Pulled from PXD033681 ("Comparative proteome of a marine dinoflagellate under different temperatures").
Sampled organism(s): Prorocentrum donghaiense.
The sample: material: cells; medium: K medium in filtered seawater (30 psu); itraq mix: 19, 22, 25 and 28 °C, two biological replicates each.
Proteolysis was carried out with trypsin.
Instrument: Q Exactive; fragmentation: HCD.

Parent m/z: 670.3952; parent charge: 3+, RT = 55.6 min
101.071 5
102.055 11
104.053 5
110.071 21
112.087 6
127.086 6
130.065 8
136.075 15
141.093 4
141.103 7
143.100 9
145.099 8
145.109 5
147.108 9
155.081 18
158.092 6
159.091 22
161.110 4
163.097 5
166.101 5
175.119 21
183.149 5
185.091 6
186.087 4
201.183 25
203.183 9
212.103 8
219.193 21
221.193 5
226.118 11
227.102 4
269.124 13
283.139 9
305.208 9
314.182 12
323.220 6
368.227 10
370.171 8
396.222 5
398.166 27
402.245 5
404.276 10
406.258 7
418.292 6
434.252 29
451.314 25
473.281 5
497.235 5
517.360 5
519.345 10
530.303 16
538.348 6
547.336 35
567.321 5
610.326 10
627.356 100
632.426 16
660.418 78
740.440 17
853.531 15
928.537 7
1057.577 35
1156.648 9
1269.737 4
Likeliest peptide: (itraq8)-ELLPGGGEVLLPGAGLGR
Match confidence: secure, 99%
Not ruled out: none in contention
Modified residues: an iTRAQ 8-plex tag on the N-terminus
Chemical formula: C83[13C]7H153N24[15N]O26
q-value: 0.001
Protein: carnosine N-methyltransferase (PCOR1329_LOCUS21819, A0ABN9RLF1)
Neutral mass: 2008.164 Da
Peak assignments: y7 at 627.356 | b3 at 660.418 | b8 at 1057.577 | b2 at 547.336 | b1 at 434.252 | int(PGGGE) at 398.166 | y1 at 175.119 | int(PG) at 155.081 | y8 at 740.440 | y6 at 530.303 | a3 at 632.426 | y9 at 853.531 | int(PGGG) at 269.124 | y7++ at 314.182 | int(PGA) at 226.118 | E immonium at 102.055 | y7-NH3 at 610.326 | a2 at 519.345 | b9 at 1156.648 | int(PGAG) at 283.139 | int(PGG) at 212.103 | a1 at 406.258 | b7 at 928.537 | int(PG-CO) at 127.086 | y1-NH3 at 158.092 | R-NH3 immonium at 112.087 | int(PGAGL) at 396.222 | y4 at 402.245 | y5 at 473.281 | int(PGGGEV) at 497.235 | b10 at 1269.737 | int(GAG) at 186.087